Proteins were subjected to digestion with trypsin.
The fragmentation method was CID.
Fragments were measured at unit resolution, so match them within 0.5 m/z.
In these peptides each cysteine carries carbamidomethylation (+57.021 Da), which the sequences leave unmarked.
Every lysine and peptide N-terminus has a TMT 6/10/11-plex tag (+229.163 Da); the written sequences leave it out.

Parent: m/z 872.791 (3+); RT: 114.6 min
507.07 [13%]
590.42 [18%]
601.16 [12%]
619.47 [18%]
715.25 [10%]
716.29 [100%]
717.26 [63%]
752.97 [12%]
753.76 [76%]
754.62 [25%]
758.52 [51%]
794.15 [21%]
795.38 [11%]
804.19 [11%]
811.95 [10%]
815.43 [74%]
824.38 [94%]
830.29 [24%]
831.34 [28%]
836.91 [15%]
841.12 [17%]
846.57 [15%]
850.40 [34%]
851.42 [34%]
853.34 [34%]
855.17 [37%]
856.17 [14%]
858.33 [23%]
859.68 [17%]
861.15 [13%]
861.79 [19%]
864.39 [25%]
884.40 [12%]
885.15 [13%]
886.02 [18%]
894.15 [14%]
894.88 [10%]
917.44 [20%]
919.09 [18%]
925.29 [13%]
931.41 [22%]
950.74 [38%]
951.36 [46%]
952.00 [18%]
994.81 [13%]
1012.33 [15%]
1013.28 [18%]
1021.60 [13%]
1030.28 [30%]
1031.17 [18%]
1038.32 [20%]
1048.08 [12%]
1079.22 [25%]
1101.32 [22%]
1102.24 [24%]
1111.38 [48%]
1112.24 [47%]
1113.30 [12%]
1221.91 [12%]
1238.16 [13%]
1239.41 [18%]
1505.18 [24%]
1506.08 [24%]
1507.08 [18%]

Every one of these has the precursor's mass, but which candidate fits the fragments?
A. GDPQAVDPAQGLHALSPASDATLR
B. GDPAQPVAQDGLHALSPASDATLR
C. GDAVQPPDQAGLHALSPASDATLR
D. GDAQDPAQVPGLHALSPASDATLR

Option D, GDAQDPAQVPGLHALSPASDATLR. The number of matched b and y ions is 15 for A, 15 for B, 15 for C and 21 for D.

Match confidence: 0.99
Ions assigned: 716.29 -> b5, 753.76 -> y15^2, 758.52 -> b13^2, 1111.38 -> b9, 951.36 -> y19^2, 850.40 -> b15^2, 1030.28 -> y10, 1079.22 -> b20^2, 830.29 -> y8, 1101.32 -> y11, 917.44 -> y9, 1031.17 -> y10 iso1, 1021.60 -> b19^2, 884.40 -> b7, 601.16 -> b4, 1221.91 -> b23^2, 715.25 -> y7-H2O or y21^3